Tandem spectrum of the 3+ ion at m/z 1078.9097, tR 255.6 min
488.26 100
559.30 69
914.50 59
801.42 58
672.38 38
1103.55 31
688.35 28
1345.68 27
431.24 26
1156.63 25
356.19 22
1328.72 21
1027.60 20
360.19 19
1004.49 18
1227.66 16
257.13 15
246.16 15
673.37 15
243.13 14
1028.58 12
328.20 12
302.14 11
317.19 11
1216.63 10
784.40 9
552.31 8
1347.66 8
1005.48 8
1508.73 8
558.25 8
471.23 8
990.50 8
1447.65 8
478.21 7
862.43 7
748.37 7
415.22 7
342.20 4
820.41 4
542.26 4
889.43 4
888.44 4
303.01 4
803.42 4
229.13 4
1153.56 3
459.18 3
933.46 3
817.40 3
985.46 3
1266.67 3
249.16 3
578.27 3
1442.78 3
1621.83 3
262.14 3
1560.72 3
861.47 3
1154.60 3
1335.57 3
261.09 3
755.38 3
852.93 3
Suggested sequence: ERVGAGAPVYM(+15.99)AAVLEYLTAEILELAGNAAR
Estimated confidence: very likely, 90%
Lower-ranked matches: none close
PTMs: oxidation on M11
Formula: C143H232N38O45S
Calculated monoisotopic mass: 3233.6754 Da
Stretches of unproven order: E1-L18, A30-R31
Marked peaks: y2-17 = 229.13, int(LE) = 243.13, y2 = 246.16, int(NAA) = 257.13, int(TAE) = 302.14, y3 = 317.19, int(VLE) = 342.20, int(PVY) = 360.19, int(LTAE) = 415.22, y4 = 431.24, y5-17 = 471.23, y5 = 488.26, y6 = 559.30, y7 = 672.38, y8-17 = 784.40, y8 = 801.42, b17-18^2 = 888.44, y9 = 914.50, y10 = 1027.60, b12-64 = 1154.60, y11 = 1156.63, y12 = 1227.66, y13 = 1328.72
Probably mixed in: DSGGAAVAEQVLSIMEIILDESNAEPLSEDK, charge 3, m/z 1077.53; its peaks: y2 = 262.14, b6 = 459.18, y4 = 478.21, b7 = 558.25, y6 = 688.35, y7 = 817.40, b11 = 985.46

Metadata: The sample originates from Homo sapiens. Sample details: material: cell line; strain: JHOS2. Fragmentation technique: HCD.